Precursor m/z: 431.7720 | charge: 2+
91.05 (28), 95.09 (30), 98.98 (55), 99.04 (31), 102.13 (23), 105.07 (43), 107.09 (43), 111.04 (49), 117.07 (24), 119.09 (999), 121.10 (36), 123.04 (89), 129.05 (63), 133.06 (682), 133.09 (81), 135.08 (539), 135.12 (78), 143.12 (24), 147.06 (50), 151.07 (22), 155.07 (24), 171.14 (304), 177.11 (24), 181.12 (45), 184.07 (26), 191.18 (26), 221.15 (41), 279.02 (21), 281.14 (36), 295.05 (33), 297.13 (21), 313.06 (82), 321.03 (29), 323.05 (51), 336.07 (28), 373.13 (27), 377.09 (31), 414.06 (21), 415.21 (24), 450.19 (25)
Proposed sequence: KKASLTSK
ID confidence: 60%
Measured neutral mass: 861.529 Da
Fragment assignments: no ion series assigned

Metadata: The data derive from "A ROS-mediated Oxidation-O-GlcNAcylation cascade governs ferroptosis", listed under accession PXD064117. The specimen is from Homo sapiens. The sample: material: gel band of OGT protein; extract: SDS-PAGE in-gel trypsin digest. Protein digestion was performed with trypsin. The fragmentation method was HCD, and the measurements were made on Orbitrap Fusion Lumos.